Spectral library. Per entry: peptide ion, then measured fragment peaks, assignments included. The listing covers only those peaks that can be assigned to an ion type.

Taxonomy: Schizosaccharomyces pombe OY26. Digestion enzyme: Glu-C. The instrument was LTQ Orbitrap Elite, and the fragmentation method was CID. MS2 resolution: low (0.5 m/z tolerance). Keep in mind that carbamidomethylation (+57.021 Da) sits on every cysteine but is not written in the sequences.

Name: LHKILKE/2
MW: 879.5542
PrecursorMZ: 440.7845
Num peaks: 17
147.94 6 y1
223.09 12 a2
251.12 83 b2
276.12 10 y2
367.28 71 b6^2+
384.42 100 y6^2+
389.38 10 y3
492.39 18 b4
493.31 5 b4 M+1
502.36 19 y4
503.39 5 y4 M+1
587.47 16 b5-H2O
605.42 21 b5
606.38 6 b5 M+1
630.44 87 y5
631.43 23 y5 M+1
767.55 5 y6
Confidence in the match: 95%

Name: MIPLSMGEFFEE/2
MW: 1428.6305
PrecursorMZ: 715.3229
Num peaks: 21
259.16 13 y2-H2O
277.19 17 y2
342.23 5 b3
424.20 15 y3
427.32 4 a4
455.28 20 b4
542.44 26 b5
571.45 38 y4
655.28 32 b6-H2O
673.22 50 b6
757.23 100 y6
859.31 80 b8
888.32 58 y7
975.28 92 y8
1006.45 24 b9
1007.39 10 b9 M+1
1135.63 6 b10-H2O
1153.58 25 b10
1167.35 6 y10-H2O
1185.44 11 y10
1282.59 43 b11
Confidence in the match: 99%